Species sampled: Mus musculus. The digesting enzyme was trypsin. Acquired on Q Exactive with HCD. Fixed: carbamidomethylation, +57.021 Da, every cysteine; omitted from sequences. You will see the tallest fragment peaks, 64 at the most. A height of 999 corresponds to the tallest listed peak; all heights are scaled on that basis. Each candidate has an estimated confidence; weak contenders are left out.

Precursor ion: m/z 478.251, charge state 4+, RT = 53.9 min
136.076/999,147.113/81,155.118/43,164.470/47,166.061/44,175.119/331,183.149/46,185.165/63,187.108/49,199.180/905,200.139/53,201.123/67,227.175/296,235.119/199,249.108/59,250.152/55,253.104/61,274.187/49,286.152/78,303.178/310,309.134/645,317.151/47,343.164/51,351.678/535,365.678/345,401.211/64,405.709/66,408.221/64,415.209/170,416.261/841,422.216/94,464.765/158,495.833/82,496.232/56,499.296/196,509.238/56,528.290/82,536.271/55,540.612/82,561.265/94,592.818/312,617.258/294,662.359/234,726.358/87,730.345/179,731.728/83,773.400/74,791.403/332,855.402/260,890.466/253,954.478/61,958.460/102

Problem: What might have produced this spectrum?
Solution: LLPHMHNIVEYM[Oxidation]LQR
Estimated probability: 99%

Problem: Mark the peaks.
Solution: immonium Y at 136.08 | y1 at 175.12 | a2 at 199.18 | b2 at 227.18 | internal PH at 235.12 | y2-NH3 at 286.15 | y2 at 303.18 | y3 at 416.26 | b7²⁺ at 422.22 | internal MHNI at 496.23 | y4-CH4SO at 499.30 | b9²⁺ at 528.29 | b10²⁺ at 592.82 | internal PHMHN at 617.26 | y5-CH4SO at 662.36 | y5 at 726.36 | internal PHMHNI at 730.35 | y6-CH4SO at 791.40 | y6 at 855.40 | y7-CH4SO at 890.47 | y7 at 954.48

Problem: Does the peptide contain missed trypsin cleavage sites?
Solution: Missed sites: 0.

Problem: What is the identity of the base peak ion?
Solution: That peak, m/z 136.076, is immonium Y: the immonium ion of tyrosine.

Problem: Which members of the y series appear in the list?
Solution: y1, y2, y3, y5, y6 and y7.